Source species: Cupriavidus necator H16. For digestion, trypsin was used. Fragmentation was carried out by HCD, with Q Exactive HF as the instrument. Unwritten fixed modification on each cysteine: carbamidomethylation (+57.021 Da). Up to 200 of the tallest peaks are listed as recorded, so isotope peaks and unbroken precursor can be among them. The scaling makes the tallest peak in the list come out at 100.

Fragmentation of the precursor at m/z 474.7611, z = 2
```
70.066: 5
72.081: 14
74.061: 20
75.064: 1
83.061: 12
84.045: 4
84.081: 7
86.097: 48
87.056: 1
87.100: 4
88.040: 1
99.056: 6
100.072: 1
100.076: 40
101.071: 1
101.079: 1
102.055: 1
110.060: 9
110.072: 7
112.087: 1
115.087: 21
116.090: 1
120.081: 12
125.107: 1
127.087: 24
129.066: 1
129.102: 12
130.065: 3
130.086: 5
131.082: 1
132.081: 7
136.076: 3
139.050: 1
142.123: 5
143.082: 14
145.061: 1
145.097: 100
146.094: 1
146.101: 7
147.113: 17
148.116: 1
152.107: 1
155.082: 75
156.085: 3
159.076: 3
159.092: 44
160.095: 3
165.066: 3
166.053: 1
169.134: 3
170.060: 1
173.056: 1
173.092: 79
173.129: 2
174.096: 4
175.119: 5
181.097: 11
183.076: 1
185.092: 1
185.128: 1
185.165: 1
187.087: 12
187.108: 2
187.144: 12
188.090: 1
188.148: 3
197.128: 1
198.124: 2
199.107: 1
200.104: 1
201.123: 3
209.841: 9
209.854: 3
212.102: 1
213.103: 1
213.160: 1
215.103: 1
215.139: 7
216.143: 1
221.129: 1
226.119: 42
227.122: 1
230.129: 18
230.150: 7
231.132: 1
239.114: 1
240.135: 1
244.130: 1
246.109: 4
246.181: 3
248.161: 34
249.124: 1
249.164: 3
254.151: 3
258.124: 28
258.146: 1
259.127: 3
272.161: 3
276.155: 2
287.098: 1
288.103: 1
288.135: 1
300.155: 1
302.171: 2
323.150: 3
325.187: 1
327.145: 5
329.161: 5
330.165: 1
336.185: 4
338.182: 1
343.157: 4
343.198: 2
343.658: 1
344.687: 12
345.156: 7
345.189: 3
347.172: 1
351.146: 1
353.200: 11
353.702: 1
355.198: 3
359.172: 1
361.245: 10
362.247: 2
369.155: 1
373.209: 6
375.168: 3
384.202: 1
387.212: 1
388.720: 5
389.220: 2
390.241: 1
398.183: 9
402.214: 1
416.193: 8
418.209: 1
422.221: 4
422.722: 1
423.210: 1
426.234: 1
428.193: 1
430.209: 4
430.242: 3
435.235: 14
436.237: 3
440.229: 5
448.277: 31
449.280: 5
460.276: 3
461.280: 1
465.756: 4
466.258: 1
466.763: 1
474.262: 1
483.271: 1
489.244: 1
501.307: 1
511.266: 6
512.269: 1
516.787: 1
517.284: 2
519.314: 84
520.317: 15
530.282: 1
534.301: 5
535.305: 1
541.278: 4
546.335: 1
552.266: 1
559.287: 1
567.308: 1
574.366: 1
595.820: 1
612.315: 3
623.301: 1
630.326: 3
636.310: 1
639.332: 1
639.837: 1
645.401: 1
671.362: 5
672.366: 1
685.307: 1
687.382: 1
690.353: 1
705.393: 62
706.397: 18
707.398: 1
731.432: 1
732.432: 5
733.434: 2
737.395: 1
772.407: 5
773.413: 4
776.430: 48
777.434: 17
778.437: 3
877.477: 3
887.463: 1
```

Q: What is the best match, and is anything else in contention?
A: ATAWASITK (0.99)

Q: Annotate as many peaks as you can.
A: 74.061 is imm T | 75.064 is imm T M+1 | 84.081 is imm K-NH3 | 86.097 is imm L/I | 87.100 is imm L/I M+1 | 129.102 is y(1)-H2O | 130.086 is y(1)-NH3 | 131.082 is internal AS-CO | 145.097 is a(2) | 146.101 is a(2) M+1 | 147.113 is y(1) | 148.116 is y(1) M+1 | 155.082 is b(2)-H2O | 156.085 is b(2)-H2O M+1 | 159.076 is internal AS | 159.092 is imm W | 160.095 is imm W M+1 | 173.092 is b(2) | 173.129 is internal SI-CO | 174.096 is b(2) M+1 | 201.123 is internal SI | 226.119 is b(3)-H2O | 227.122 is b(3)-H2O M+1 | 230.129 is internal AW-CO | 230.150 is y(2)-H2O | 231.132 is internal AW-CO M+1 | 244.130 is b(3) | 248.161 is y(2) | 249.164 is y(2) M+1 | 254.151 is internal ASI-H2O | 258.124 is internal AW | 259.127 is internal AW M+1 | 272.161 is internal ASI | 327.145 is internal WAS-H2O | 329.161 is internal AWA | 330.165 is internal AWA M+1 | 344.687 is y(6)-NH3++ | 345.156 is internal WAS | 345.189 is y(6)-NH3++ M+1 | 353.200 is y(6)++ | 353.702 is y(6)++ M+1 | 359.172 is internal TAW | 361.245 is y(3) | 362.247 is y(3) M+1 | 388.720 is y(7)++ | 389.220 is y(7)++ M+1 | 402.214 is a(4) | 416.193 is internal AWAS | 430.209 is b(4) | 430.242 is y(8)-H2O++ | 448.277 is y(4) | 449.280 is y(4) M+1 | 465.756 is precursor-H2O++ | 466.258 is precursor-H2O++ M+1 | 466.763 is precursor-H2O++ M+2 | 501.307 is y(5)-H2O | 519.314 is y(5) | 520.317 is y(5) M+1 | 687.382 is y(6)-H2O | 705.393 is y(6) | 706.397 is y(6) M+1 | 707.398 is y(6) M+2 | 776.430 is y(7) | 777.434 is y(7) M+1 | 778.437 is y(7) M+2 | 877.477 is y(8)
Probably mixed in: LTSALALEK/2 at m/z 473.28, with 215.139 is b(2) | 276.155 is y(2) | 302.171 is b(3) | 373.209 is b(4) | 460.276 is y(4) | 731.432 is y(7)